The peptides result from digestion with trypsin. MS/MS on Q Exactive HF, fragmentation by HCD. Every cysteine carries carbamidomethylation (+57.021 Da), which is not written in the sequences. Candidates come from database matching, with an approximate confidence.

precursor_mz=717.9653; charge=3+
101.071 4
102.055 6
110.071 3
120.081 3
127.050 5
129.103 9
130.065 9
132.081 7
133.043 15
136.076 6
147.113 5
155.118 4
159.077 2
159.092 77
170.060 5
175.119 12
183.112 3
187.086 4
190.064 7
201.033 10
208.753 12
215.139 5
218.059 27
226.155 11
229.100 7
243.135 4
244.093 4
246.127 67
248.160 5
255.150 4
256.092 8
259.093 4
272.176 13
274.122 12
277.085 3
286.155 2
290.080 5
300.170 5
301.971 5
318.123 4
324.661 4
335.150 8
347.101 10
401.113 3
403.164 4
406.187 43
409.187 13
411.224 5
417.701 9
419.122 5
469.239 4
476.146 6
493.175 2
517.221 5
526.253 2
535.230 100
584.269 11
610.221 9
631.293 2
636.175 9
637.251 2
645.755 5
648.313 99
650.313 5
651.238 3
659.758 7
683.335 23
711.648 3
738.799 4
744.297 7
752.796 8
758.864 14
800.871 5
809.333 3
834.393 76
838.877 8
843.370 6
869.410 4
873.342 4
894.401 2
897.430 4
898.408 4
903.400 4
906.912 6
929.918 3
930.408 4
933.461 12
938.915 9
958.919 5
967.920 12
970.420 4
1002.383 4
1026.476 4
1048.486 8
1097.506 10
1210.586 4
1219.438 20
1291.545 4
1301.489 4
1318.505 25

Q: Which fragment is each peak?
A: 175.119 (y1), 335.150 (y2), 406.187 (y3), 535.230 (y4), 648.313 (y5), 324.661 (y5²⁺), 834.393 (y6), 417.701 (y6²⁺), 933.461 (y7), 1048.486 (y8), 758.864 (y12²⁺), 838.877 (y13²⁺), 903.400 (y14²⁺), 967.920 (y15²⁺), 218.059 (b2), 347.101 (b3), 476.146 (b4), 636.175 (b5), 1219.438 (b10), 610.221 (b10²⁺), 1318.505 (b11), 659.758 (b11²⁺), 752.796 (b12²⁺), 809.333 (b13²⁺), 318.123 (y2-NH3), 517.221 (y4-H2O), 631.293 (y5-NH3), 409.187 (y6-NH3²⁺), 894.401 (y14-H2O²⁺), 958.919 (y15-H2O²⁺), 1301.489 (b11-NH3), 651.238 (b11-NH3²⁺), 190.064 (a2), 215.139 (internal-LE-CO), 226.155 (internal-PK), 243.135 (internal-LE), 244.093 (internal-NE), 259.093 (internal-EE), 272.176 (internal-WL-CO), 286.155 (internal-VW), 290.080 (internal-CE), 300.170 (internal-WL), 401.113 (internal-CEE-H2O), 419.122 (internal-CEE), 469.239 (internal-PKNE), 584.269 (internal-PKNED), 683.335 (internal-PKNEDV), 102.055 (immonium E), 133.043 (immonium C(cam)), 159.092 (immonium W)

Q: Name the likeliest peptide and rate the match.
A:
1) GCEECPKNEDVWLEACR (confident)
Probable co-eluting peptide: CIEM(ox)FNEIAENKEDYTK, 3+, precursor 717.32. Ions: 147.113 (y1), 248.160 (y2), 274.122 (b2), 403.164 (b3), 411.224 (y3), 526.253 (y4), 897.430 (y7), 1026.476 (y8), 1097.506 (y9)